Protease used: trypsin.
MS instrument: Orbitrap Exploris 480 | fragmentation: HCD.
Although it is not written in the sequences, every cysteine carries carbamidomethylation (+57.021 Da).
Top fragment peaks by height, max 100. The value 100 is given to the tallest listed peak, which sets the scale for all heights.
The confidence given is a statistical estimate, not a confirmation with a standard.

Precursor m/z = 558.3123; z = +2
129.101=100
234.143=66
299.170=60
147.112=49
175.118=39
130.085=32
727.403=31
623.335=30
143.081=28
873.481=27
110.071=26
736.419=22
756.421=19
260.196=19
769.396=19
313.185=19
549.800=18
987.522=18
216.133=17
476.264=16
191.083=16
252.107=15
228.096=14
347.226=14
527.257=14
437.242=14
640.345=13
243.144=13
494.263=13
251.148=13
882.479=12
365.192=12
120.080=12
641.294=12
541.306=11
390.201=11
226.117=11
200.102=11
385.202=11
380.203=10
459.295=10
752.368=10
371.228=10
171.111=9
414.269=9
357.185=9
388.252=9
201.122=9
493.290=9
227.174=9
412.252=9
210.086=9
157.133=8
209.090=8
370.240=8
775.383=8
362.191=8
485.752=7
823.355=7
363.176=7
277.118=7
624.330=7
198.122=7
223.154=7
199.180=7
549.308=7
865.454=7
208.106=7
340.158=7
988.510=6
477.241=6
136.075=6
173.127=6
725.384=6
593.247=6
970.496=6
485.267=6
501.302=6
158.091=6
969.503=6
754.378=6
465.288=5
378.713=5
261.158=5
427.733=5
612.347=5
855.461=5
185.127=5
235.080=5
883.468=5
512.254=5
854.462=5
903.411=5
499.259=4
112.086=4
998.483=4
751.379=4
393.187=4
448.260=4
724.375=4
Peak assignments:
- 129.101: y1-18
- 234.143: y2
- 147.112: y1
- 130.085: y1-17
- 623.335: y5
- 873.481: y7
- 110.071: imm. H
- 736.419: y6
- 769.396: b6
- 549.800: parent-17^2
- 987.522: y8
- 216.133: y2-18
- 476.264: y4
- 252.107: internal-NH
- 347.226: y3
- 527.257: internal-HLFE
- 437.242: y7^2
- 640.345: b5
- 243.144: b2
- 494.263: y8^2
- 251.148: internal-HL
- 882.479: b7
- 365.192: internal-NHL
- 120.080: imm. F
- 390.201: internal-LFE
- 226.117: b2-17
- 385.202: b6^2
- 380.203: b3
- 752.368: b6-17
- 201.122: internal-IS
- 493.290: b4
- 362.191: b3-18
- 485.752: y8-17^2
- 363.176: b3-17
- 277.118: internal-FE
- 223.154: internal-HL-28
- 549.308: parent-18^2
- 865.454: b7-17
- 173.127: internal-IS-28
- 970.496: y8-17
- 969.503: b8
- 465.288: a4
- 261.158: internal-LF
- 855.461: y7-18
- 512.254: internal-NHLF
- 751.379: b6-18
Proposed peptide: KNHLFEISK
Match probability: 99%
Other candidates: none
Mods: none | Calculated mass: 1114.6135 Da | Matched intensity: 58% | Observed mass: 1114.610 Da